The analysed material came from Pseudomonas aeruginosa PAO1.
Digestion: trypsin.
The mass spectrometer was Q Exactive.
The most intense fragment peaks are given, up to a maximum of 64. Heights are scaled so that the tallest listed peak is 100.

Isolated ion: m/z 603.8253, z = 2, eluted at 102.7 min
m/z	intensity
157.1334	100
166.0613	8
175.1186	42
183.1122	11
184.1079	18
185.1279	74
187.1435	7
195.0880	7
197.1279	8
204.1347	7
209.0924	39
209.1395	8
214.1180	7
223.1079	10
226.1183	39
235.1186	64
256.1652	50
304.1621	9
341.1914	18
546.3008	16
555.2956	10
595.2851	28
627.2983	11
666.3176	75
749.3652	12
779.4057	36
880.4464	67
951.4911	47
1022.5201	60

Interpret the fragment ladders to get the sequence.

Precursor m/z 603.8253 at 2+ works out to 1205.636 Da neutral mass.

y series, read from the C-terminus, beginning at water plus a proton (19.018):
y1 175.1186: +156.1008 = R
y2 304.1621: +129.0435 = E
y4 595.2851: +291.1230 = a mass that would fit Q + Y
y5 666.3176: +71.0325 = A
y6 779.4057: +113.0881 = L/I
y7 880.4464: +101.0407 = T
y8 951.4911: +71.0447 = A
y9 1022.5201: +71.0290 = A
Gap between the last y ion and the whole peptide (MH+): 184.12 = a mass that would fit A + L/I

b series (read from the N-terminus; start 1.007, a proton):
b2 185.1279: +184.1206 = a mass that would fit A + L/I
b3 256.1652: +71.0373 = A

These steps get as far as {184.1206}AATLA{291.1230}ER, leaving the gaps open. Leu and Ile weigh the same, so both are written L.

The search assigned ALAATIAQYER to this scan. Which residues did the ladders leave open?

184.1206 = AL (calculated 184.121)
291.1230 = QY (calculated 291.122)
Peptide mass: 1205.640 Da (calculated).

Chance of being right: 99%
Peak identities:
175.1186 → y1
304.1621 → y2
595.2851 → y4
666.3176 → y5
779.4057 → y6
880.4464 → y7
951.4911 → y8
1022.5201 → y9
185.1279 → b2
256.1652 → b3
157.1334 → a2